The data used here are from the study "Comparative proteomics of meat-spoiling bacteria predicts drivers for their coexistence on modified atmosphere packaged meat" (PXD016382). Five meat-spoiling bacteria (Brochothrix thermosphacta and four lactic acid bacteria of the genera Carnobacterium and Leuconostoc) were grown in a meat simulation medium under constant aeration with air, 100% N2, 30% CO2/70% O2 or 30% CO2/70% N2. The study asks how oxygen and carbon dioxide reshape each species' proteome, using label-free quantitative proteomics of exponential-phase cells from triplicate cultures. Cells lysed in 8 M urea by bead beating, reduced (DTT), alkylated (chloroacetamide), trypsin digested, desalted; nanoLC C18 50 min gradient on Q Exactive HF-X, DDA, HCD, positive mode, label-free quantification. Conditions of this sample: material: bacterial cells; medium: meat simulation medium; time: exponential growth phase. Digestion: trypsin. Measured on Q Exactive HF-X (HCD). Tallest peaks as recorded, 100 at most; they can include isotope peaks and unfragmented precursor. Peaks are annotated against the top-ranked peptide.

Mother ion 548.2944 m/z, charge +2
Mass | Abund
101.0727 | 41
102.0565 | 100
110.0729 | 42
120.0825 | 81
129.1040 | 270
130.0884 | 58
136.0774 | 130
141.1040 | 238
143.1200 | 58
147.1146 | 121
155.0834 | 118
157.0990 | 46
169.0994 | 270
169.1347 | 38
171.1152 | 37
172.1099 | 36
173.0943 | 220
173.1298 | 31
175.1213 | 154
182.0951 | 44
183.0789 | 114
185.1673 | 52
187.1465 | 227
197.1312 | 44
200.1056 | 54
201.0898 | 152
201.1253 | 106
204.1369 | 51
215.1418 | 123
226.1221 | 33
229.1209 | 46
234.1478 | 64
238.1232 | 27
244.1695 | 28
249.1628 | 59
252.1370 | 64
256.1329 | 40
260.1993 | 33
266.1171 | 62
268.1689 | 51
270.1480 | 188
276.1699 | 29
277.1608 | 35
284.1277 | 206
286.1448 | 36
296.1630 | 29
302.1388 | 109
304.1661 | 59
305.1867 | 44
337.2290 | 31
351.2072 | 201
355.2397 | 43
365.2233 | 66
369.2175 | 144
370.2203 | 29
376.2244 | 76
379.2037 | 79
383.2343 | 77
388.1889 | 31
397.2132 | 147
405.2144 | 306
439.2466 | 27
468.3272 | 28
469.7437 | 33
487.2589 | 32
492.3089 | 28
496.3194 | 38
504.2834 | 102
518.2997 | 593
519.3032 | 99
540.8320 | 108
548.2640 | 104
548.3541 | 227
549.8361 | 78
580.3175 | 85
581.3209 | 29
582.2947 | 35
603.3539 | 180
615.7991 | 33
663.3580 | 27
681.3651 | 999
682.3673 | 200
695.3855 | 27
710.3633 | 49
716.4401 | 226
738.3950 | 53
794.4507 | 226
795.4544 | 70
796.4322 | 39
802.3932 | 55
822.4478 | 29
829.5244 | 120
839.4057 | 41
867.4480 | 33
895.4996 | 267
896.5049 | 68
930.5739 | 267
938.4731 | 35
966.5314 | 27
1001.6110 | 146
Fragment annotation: 681.3651 y5, 518.2997 y4, 405.2144 y3, 895.4996 y7, 187.1465 TL-CO internal, 794.4507 y6, 173.0943 a2, 284.1277 b3-H2O, 682.3673 y5 isotope, 175.1213 y1, 201.0898 b2, 397.2132 b4-H2O, 136.0774 Imm-Y, 215.1418 TL internal, 183.0789 b2-H2O, 302.1388 b3, 102.0565 a1, 519.3032 y4 isotope, 795.4544 y6 isotope, 896.5049 y7 isotope, 304.1661 y2, 249.1628 LY-CO internal, 197.1312 TL-H2O internal, 277.1608 LY internal, 388.1889 y3-NH3, 439.2466 y7-H2O 2+, 966.5314 y8, 663.3580 y5-H2O
Likeliest peptide: EATLYLTER - 99%
Elemental formula: C48H78N12O17
Monoisotopic mass: 1094.5608 Da
Precursor mass error: +12.3 ppm
Cleavages seen: 8 of 8
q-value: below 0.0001
Residues the ladder does not order: none